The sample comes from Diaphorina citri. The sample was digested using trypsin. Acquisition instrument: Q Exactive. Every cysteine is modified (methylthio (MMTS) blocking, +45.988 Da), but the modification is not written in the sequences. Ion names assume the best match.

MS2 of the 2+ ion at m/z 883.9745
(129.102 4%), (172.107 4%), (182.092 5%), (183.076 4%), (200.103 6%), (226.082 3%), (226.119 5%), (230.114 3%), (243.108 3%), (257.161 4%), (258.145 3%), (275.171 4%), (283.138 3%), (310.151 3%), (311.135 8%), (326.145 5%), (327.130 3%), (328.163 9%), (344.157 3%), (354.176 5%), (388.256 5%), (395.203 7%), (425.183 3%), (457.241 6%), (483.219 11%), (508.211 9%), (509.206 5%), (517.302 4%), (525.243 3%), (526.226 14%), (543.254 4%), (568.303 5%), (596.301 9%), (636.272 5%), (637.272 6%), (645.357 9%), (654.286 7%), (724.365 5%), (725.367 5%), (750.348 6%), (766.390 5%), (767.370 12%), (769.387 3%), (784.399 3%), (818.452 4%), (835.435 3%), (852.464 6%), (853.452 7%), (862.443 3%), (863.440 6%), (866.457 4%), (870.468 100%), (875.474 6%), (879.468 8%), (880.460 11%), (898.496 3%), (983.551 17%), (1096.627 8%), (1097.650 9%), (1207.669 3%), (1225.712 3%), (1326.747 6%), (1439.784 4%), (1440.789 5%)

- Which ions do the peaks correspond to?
  129.102 y1-H2O, 172.107 a2, 182.092 b2-H2O, 183.076 b2-NH3, 200.103 b2, 226.119 internal PQ, 230.114 internal TQ, 243.108 internal QN, 257.161 y2-H2O, 258.145 y2-NH3, 275.171 y2, 283.138 internal PQG, 310.151 b3-H2O, 311.135 b3-NH3, 326.145 internal QNT-H2O, 328.163 b3, 344.157 internal QNT, 354.176 internal PQGA, 388.256 y3, 425.183 b4-NH3, 457.241 internal NTQL, 483.219 internal PQGAE, 517.302 y4, 525.243 b5-H2O, 526.226 b5-NH3, 543.254 b5, 596.301 internal PQGAEI, 645.357 y6, 654.286 b6-NH3, 766.390 b7-H2O, 767.370 b7-NH3, 784.399 b7, 852.464 y8-H2O, 870.468 y8, 879.468 b8-H2O, 880.460 b8-NH3, 983.551 y9, 1096.627 y10, 1207.669 y11-NH3, 1439.784 y13, 1440.789 y13 iso1

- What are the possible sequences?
  1. QAQNTQLIPQGAEIQK 99%

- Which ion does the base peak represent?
  m/z 870.468 is identified as y8, representing the last 8 residues (PQGAEIQK), charge 1+.

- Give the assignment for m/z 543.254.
  The m/z 543.254 peak is b5, meaning the first 5 residues (QAQNT), charge 1+.

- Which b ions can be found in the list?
  b2, b3, b5 and b7.